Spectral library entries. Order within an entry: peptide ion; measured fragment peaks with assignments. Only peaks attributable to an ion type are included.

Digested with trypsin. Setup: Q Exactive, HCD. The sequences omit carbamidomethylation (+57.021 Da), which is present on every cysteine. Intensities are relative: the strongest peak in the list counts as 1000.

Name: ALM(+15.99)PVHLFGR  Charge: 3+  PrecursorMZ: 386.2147
mass:86.097 intensity:1000 ann:imm L/I, mass:110.072 intensity:83 ann:imm H, mass:112.087 intensity:37 ann:imm R-NH3, mass:120.081 intensity:185 ann:imm F, mass:157.134 intensity:403 ann:a2, mass:158.093 intensity:35 ann:y1-NH3, mass:169.134 intensity:68 ann:PV-CO internal, mass:175.119 intensity:352 ann:y1, mass:185.129 intensity:103 ann:b2, mass:197.128 intensity:44 ann:PV internal,
mass:232.140 intensity:34 ann:y2, mass:245.096 intensity:29 ann:M(+15.99)P internal, mass:251.150 intensity:20 ann:HL internal, mass:315.180 intensity:213 ann:y5++, mass:332.166 intensity:18 ann:b3, mass:334.188 intensity:29 ann:PVH internal, mass:344.164 intensity:38 ann:M(+15.99)PV internal, mass:362.536 intensity:28 ann:y9+++, mass:364.715 intensity:48 ann:y6++, mass:364.881 intensity:25 ann:prec-CH4SO+++,
mass:379.208 intensity:127 ann:y3, mass:413.240 intensity:169 ann:y7++, mass:454.759 intensity:199 ann:y8-CH4SO++, mass:478.249 intensity:26 ann:y8-NH3++, mass:486.758 intensity:145 ann:y8++, mass:492.294 intensity:138 ann:y4, mass:629.352 intensity:196 ann:y5, mass:728.420 intensity:50 ann:y6, mass:825.471 intensity:73 ann:y7
How sure: 0.95